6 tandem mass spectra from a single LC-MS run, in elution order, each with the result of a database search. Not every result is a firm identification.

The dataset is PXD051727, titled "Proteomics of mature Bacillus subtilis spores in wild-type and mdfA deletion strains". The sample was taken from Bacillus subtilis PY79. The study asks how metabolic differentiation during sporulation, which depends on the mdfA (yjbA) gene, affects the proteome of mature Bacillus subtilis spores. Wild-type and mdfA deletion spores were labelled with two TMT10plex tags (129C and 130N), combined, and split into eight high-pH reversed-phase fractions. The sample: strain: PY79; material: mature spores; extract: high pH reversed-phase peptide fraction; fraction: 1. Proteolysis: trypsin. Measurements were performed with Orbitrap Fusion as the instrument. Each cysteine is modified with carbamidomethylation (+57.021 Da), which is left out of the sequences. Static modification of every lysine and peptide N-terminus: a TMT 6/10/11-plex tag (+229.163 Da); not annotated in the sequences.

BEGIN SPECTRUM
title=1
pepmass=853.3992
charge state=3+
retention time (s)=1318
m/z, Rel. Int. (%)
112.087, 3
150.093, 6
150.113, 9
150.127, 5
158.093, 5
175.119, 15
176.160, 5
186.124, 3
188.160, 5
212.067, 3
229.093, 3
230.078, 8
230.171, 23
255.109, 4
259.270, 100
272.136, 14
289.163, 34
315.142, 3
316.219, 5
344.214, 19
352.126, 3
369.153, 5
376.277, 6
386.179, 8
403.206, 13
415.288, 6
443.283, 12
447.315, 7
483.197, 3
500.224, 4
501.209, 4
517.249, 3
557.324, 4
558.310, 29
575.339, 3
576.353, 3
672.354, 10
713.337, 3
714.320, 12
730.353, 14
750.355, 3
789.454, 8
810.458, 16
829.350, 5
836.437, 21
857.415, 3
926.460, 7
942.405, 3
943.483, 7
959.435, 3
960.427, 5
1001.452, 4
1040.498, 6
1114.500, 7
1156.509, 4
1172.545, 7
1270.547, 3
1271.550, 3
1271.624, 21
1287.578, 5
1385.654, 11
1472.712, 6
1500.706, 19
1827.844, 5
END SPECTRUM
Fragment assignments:
289.163: y2
558.310: b3
230.171: whole tag
1271.624: b9
344.214: b1
175.119: y1
272.136: y2-NH3
403.206: y3
443.283: b2
1385.654: b10
672.354: b4
386.179: y3-NH3
230.078: internal N[+0.9840]N
926.460: b6-NH3
943.483: b6
1040.498: b7-NH3
415.288: a2
1287.578: y11
158.093: y1-NH3
316.219: a1
500.224: y4-NH3
1156.509: y10-NH3
501.209: internal N[+0.9840]NRD
750.355: b11^2
1271.550: y11-NH3 iso1
1270.547: y11-NH3
713.337: y6-NH3
942.405: y8-H2O
229.093: internal NN
517.249: y4
112.087: immonium R-NH3
Assignment: NVN[+0.9840]NRDNVDNNVN[+0.9840]DNVNNNR (confidence 35%) / NVNN[+0.9840]RDNVDNNVN[+0.9840]DNVNNNR (confidence 20%) / NVN[+0.9840]NRDNVDNNVNDNVN[+0.9840]NNR (confidence 15%) / NVNN[+0.9840]RDNVDNNVNDNVN[+0.9840]NNR (confidence 10%)
These differ only in where the modification sits.
Observed mass: 2557.176 Da

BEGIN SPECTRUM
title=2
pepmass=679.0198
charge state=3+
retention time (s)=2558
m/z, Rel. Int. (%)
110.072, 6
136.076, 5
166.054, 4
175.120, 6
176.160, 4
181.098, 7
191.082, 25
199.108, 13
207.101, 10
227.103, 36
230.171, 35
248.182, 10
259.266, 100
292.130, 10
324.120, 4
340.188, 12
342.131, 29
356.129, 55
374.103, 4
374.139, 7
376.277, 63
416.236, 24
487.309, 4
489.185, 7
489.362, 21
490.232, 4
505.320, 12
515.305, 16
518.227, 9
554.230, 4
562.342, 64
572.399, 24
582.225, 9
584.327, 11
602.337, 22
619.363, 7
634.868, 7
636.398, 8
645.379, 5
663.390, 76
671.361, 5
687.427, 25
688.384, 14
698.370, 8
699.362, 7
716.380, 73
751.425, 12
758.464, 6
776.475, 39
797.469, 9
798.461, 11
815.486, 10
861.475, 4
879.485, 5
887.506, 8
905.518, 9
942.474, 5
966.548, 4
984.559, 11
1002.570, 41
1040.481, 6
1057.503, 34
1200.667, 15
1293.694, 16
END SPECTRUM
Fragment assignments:
716.380: b5
376.277: y1
230.171: whole tag
1057.503: b8
342.131: internal PED
687.427: y4-CH4SO
572.399: y3-CH4SO
416.236: b2
602.337: b4
489.362: y2
515.305: b3
688.384: a5
751.425: y4
584.327: b4-H2O
815.486: y5-CH4SO
636.398: y3
698.370: b5-H2O
1040.481: b8-NH3
879.485: y5
942.474: b7
487.309: a3
324.120: internal PED-H2O
Assignment: ADVSNPEDVQN[+0.9840]M[+15.9949]IK (confidence 98%)
Modifications: deamidation on N11 and oxidation on M12; Precursor error: +1.5 ppm; Explained intensity: 39%; Backbone bonds with an ion: 11 of 13; Protein's organism: Bacillus subtilis; Observed mass: 2034.038 Da

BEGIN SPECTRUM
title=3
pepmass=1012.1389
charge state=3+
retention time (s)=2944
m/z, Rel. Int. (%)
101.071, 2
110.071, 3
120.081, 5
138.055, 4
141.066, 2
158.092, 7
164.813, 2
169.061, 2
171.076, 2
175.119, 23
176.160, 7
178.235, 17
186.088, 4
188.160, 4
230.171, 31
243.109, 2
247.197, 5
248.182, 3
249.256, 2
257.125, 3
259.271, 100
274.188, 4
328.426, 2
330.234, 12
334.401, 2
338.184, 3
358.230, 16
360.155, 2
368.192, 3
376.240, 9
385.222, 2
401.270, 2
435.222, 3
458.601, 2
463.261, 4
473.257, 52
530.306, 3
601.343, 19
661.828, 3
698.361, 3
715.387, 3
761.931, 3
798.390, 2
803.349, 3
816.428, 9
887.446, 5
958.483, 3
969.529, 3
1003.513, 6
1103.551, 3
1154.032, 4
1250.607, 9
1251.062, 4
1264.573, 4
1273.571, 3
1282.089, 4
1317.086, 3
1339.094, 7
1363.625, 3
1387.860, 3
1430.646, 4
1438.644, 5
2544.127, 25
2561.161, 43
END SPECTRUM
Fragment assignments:
230.171: whole tag
175.119: y1
601.343: y5
358.230: b1
330.234: a1
1339.094: y25^2
158.092: y1-NH3
120.081: immonium F
1282.089: y24^2
1154.032: y22^2
274.188: y2
698.361: y6-H2O
1273.571: y11
530.306: y4
257.125: internal AGQ
798.390: b5-NH3
101.071: immonium Q
243.109: internal GQG
385.222: y3-NH3
Assignment: QNQQSAAGQGQFGTEFASETDAQQVR plus a sodium ion in place of a proton (+21.982 Da), site not determined (confidence 40%)
Observed mass: 3033.395 Da

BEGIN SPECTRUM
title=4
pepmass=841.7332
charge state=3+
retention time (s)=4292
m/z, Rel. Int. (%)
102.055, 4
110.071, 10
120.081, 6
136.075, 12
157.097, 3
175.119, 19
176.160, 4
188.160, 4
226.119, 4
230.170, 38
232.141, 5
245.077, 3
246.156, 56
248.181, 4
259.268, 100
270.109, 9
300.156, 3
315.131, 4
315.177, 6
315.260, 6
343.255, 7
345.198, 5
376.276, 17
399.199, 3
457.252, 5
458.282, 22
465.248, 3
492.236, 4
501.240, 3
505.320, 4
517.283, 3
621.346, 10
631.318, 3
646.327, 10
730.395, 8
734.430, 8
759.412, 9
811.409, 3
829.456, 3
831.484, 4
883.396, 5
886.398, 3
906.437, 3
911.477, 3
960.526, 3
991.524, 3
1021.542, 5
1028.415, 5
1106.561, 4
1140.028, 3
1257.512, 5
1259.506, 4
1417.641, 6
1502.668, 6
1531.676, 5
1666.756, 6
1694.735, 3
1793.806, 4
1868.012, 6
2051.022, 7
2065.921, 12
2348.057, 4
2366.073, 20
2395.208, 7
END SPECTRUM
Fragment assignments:
246.156: y2
230.170: whole tag
458.282: b2
175.119: y1
2065.921: y18
136.075: immonium Y
621.346: b3
734.430: b4
343.255: b1
315.260: a1
1021.542: b7
102.055: immonium E
Assignment: IDYLTADEEDNYVVAQANAR with an aluminium ion in place of three protons (+23.958 Da) (unlocalised) (confidence 40%)
Observed mass: 2522.178 Da

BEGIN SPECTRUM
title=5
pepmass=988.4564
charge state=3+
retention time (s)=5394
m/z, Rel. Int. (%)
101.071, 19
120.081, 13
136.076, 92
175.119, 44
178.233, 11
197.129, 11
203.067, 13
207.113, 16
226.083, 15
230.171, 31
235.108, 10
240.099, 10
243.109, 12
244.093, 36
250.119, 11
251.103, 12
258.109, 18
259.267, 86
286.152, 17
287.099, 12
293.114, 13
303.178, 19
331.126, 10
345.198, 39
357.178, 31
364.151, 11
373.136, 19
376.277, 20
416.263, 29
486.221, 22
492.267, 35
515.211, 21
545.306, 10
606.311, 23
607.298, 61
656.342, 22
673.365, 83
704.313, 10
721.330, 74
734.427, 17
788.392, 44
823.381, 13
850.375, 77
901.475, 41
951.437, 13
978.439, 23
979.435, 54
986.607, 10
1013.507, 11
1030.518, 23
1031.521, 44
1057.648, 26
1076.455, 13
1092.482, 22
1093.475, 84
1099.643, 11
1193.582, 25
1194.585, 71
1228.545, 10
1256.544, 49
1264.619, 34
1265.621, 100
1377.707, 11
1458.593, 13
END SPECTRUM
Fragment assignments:
136.076: immonium Y
1093.475: b7
673.365: y5
850.375: b5
788.392: y6
175.119: y1
901.475: y7
345.198: b1
244.093: internal QN[+0.9840]
492.267: b2
1264.619: y10
357.178: internal DQI
230.171: whole tag
416.263: y3
1193.582: y9
1030.518: y8
606.311: b3
978.439: b6
486.221: internal EIDQ
656.342: y5-NH3
101.071: immonium Q
373.136: internal N[+0.9840]EQ
303.178: y2
258.109: internal EQ
286.152: y2-NH3
207.113: internal AY-CO
203.067: internal SD
1458.593: b10
120.081: immonium F
293.114: internal YE
251.103: internal YS
1377.707: y11
364.151: internal AYE
545.306: y4
235.108: internal AY
704.313: b4-NH3
240.099: internal EQ-H2O
331.126: internal SDQ
Assignment: DFNN[+0.9840]EQN[+0.9840]YSDQIAYEIDQEIQR (confidence 30%) / DFN[+0.9840]NEQNYSDQIAYEIDQEIQR as its M+1 isotope (confidence 25%) / DFN[+0.9840]NEQN[+0.9840]YSDQIAYEIDQEIQR (confidence 25%)
Protein's organism: Bacillus subtilis; Observed mass: 2962.347 Da

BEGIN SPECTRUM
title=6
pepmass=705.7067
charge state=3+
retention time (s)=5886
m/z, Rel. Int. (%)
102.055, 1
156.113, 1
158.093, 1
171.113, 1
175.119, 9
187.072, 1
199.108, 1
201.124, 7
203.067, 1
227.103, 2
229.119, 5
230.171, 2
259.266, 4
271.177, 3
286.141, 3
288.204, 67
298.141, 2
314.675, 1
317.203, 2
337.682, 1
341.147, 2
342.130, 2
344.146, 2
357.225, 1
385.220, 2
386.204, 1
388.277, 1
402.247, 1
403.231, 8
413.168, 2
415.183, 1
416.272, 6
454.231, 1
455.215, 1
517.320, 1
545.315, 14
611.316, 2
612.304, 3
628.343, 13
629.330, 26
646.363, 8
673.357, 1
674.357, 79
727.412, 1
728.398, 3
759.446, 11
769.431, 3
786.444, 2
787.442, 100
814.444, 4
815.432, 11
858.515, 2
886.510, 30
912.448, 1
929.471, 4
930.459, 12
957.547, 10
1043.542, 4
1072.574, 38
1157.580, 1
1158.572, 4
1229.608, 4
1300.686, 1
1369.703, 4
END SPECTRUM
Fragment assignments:
787.442: b5
674.357: b4
288.204: y2
1072.574: b8
886.510: b6
629.330: y5
545.315: b3
930.459: y8
759.446: a5
815.432: y7
957.547: b7
175.119: y1
646.363: a4
403.231: y3
201.124: internal VE-CO
416.272: b2
229.119: internal VE
1369.703: b11-H2O
1158.572: y10
1043.542: y9
1229.608: y11
286.141: internal VAD
271.177: y2-NH3
728.398: y6
769.431: b5-H2O
612.304: y5-NH3
858.515: a6
317.203: b1
342.130: internal PEN[+0.9840]
385.220: y3-H2O
611.316: y5-H2O
344.146: internal DLN[+0.9840]
230.171: whole tag
227.103: internal PE
386.204: y3-NH3
388.277: a2
415.183: internal ADLN[+0.9840]
187.072: internal AD
912.448: y8-H2O
517.320: a3
455.215: internal PEN[+0.9840]I
158.093: y1-NH3
171.113: internal VA
203.067: internal N[+0.9840]S
1300.686: b10
199.108: internal PE-CO
102.055: immonium E
Assignment: SVEELVADLN[+0.9840]SVPEN[+0.9840]IR (confidence 95%)
Modifications: deamidation on N10 and deamidation on N15; Precursor error: +1.7 ppm; Explained intensity: 92%; Backbone bonds with an ion: 15 of 16; Protein's organism: Bacillus subtilis; Observed mass: 2114.098 Da